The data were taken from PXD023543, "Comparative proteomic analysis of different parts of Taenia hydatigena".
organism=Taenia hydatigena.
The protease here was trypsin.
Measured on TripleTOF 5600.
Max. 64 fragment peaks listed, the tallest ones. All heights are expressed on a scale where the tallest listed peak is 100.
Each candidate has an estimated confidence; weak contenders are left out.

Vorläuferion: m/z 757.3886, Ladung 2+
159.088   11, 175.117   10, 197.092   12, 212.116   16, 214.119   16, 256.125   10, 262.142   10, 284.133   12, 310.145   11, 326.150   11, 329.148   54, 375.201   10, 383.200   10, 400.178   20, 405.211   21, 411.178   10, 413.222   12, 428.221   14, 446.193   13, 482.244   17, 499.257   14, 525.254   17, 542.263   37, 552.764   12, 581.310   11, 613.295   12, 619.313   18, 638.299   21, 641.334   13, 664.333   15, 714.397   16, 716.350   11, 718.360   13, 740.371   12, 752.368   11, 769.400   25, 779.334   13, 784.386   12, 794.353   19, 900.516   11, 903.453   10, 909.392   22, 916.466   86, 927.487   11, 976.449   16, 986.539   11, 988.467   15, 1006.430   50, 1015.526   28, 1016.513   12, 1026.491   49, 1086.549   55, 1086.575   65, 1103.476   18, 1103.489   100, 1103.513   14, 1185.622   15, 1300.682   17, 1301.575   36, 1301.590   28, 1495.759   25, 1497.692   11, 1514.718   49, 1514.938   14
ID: VNDVAVFQVHTER, high
Modifications: none | Molecular formula: C66H104N20O21 | Theoretical neutral mass: 1512.7685 Da | Error: -3.9 ppm | Share of listed intensity explained: 33% | Cleavages seen: 10 of 12 | Observed mass: 1512.763 Da | Order taken from the database: V1-N2, T11-E12
Interpreted peaks: 175.117 y1, 405.211 y3, 542.263 y4, 641.334 y5, 769.400 y6, 916.466 y7, 1015.526 y8, 1086.575 y9, 1185.622 y10, 1300.682 y11, 214.119 b2, 329.148 b3, 428.221 b4, 499.257 b5, 752.368 y6-17, 197.092 b2-17, 375.201 internal VFQ